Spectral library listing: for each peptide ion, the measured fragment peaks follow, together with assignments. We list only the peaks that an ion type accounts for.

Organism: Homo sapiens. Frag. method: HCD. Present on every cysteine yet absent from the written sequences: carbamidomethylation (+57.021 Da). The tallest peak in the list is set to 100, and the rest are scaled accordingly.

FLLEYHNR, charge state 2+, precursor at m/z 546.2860
110.072 10 imm(H)
120.081 100 imm(F)
136.076 1 imm(Y)
175.120 14 y(1)
199.181 8 LL-CO internal
215.140 11 LE-CO internal
227.176 4 LL internal
233.165 98 a(2)
243.135 10 LE internal
252.108 2 HN internal
261.160 44 b(2)
272.135 7 y(2)-NH3
289.161 15 y(2)
301.130 6 YH internal
356.220 1 LLE internal
374.243 2 b(3)
409.194 6 y(3)-NH3
412.164 1 EYH-H2O internal
415.173 2 YHN internal
426.222 20 y(3)
430.171 2 EYH internal
572.258 4 y(4)-NH3
589.285 56 y(4)
700.317 4 y(5)-H2O
718.328 46 y(5)
814.389 6 y(6)-NH3
831.412 57 y(6)
944.498 2 y(7)
Confidence: confident

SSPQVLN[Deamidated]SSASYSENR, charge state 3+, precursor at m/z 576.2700
131.081 3 SA-CO internal
136.076 47 imm(Y)
141.066 3 SA-H2O internal
147.077 21 a(2)
159.077 5 SA internal
175.071 23 b(2)
175.120 9 y(1)
198.123 4 PQ-CO internal
213.159 3 VL internal
223.108 30 SY-CO internal
226.119 61 PQ internal
229.118 9 LN[Deamidated] internal
251.102 7 SY internal
289.161 29 y(2)
325.186 21 PQV internal
328.187 5 VLN[Deamidated] internal
334.654 6 y(5) 2+
400.184 8 b(4)
418.204 19 y(3)
438.269 6 PQVL internal
448.198 6 y(8)-H2O 2+
481.239 5 b(5)-H2O
499.248 15 b(5)
505.237 100 y(4)
553.300 24 PQVLN[Deamidated] internal
668.302 66 y(5)
709.355 18 b(7)-H2O
737.328 9 y(6)-H2O
755.333 98 y(6)
826.373 35 y(7)
913.389 9 y(8)
1000.430 8 y(9)
1115.470 6 y(10)
1228.529 7 y(11)
Confidence: confident

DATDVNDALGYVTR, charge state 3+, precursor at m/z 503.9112
136.076 29 imm(Y)
157.133 10 AL-CO internal
159.076 30 a(2)
173.128 18 VT-CO internal
175.119 6 y(1)
183.113 3 VT-H2O internal
185.127 11 AL internal
187.071 13 b(2)
193.097 5 GY-CO internal
201.123 4 VT internal
221.091 4 GY internal
230.077 4 ND internal
259.142 3 y(2)-NH3
276.166 15 y(2)
301.115 3 NDA internal
375.235 25 y(3)
403.147 5 b(4)
444.171 4 DVND internal
484.204 3 b(5)-H2O
502.215 6 b(5)
538.297 16 y(4)
595.320 100 y(5)
599.234 3 b(6)-NH3
616.253 5 b(6)
708.403 29 y(6)
713.268 5 b(7)-H2O
731.273 11 b(7)
779.439 4 y(7)
784.305 5 b(8)-H2O
785.294 3 b(8)-NH3
802.316 5 b(8)
1008.522 4 y(9)
Confidence: confident